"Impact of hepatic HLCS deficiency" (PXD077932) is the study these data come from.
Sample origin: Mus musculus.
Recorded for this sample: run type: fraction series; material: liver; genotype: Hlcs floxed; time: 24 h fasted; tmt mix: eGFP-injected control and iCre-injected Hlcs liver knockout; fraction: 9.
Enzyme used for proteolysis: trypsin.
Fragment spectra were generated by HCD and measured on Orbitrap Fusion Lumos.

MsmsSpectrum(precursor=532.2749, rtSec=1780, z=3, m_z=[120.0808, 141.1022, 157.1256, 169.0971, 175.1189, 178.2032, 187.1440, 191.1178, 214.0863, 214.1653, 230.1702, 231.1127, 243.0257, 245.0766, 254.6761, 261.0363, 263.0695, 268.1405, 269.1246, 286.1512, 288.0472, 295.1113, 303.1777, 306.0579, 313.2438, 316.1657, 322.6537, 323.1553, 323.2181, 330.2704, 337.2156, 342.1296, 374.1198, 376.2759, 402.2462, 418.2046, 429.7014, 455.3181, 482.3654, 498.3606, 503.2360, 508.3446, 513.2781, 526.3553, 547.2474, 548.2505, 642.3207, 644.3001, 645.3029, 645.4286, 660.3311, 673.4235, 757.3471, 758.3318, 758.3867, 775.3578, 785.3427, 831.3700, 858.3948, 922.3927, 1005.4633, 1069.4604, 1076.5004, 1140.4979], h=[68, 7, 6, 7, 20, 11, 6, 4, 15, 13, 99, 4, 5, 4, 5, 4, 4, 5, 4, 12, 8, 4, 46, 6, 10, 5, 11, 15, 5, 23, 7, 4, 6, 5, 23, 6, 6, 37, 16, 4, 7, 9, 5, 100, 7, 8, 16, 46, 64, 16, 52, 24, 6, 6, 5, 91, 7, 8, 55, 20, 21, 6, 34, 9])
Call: K[+229.1629]PAFM[+15.9949]DEEVQR (almost certain)
Mods: a TMT 6/10/11-plex tag on K1 and oxidation on M5 | Calculated mass: 1593.8024 Da | Backbone bonds with an ion: 8 of 10 | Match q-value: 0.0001
Fragment assignments: 526.3553 -> b3, 230.1702 -> intact tag, 775.3578 -> y6, 120.0808 -> immonium F, 858.3948 -> y7-CH4SO, 660.3311 -> y5, 303.1777 -> y2, 455.3181 -> b2, 1076.5004 -> y9-CH4SO, 673.4235 -> b4, 330.2704 -> a1, 402.2462 -> y3, 1005.4633 -> y8-CH4SO, 922.3927 -> y7, 175.1189 -> y1, 645.4286 -> a4, 642.3207 -> y5-H2O, 286.1512 -> y2-NH3, 1140.4979 -> y9, 508.3446 -> b3-H2O, 169.0971 -> internal-PA, 141.1022 -> internal-PA-CO, 337.2156 -> b4(2+), 374.1198 -> internal-DEE, 758.3318 -> y6-NH3, 1069.4604 -> y8, 757.3471 -> y6-H2O, 254.6761 -> b3-H2O(2+), 513.2781 -> y4-H2O, 316.1657 -> internal-PAF, 498.3606 -> a3, 263.0695 -> internal-M[+15.9949]D, 295.1113 -> internal-FM[+15.9949], 245.0766 -> internal-DE